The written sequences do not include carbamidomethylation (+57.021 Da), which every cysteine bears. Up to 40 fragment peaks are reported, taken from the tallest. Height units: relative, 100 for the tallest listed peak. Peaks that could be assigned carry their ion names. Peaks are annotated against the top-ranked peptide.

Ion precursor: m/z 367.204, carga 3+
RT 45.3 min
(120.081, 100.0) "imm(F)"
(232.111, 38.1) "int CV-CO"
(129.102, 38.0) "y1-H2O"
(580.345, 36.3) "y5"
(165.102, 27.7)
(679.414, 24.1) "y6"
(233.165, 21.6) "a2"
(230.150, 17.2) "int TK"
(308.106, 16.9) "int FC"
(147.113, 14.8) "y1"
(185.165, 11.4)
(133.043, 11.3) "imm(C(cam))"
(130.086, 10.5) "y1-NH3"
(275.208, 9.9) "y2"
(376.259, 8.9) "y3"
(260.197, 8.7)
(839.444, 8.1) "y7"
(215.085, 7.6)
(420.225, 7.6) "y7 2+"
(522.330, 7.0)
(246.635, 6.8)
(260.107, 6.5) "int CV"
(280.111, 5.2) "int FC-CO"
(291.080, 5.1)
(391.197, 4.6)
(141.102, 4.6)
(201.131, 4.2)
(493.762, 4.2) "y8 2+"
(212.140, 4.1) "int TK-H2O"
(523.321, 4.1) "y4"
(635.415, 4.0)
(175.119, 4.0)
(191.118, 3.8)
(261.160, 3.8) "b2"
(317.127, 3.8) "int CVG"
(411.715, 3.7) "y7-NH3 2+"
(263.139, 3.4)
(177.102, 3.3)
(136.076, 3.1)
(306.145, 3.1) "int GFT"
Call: LFCVGFTKK
ID confidence: confident
Elemental formula: C52H82N12O12S
Calculated mass: 1098.5896 Da
Explained intensity: 79%
Cleavages seen: 8 of 8
Neutral mass: 1098.590 Da
Order taken from the database: none

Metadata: The sample comes from Mus musculus. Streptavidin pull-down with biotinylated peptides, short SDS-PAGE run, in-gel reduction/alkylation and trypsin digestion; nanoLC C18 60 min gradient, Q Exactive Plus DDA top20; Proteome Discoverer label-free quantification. Sample details: strain: E14 mouse embryonic stem cells; material: cell lysate; genotype: stable expression of human PADI4; extract: cyclic peptide pull-down. Proteins were proteolysed with trypsin. The data were collected using HCD fragmentation.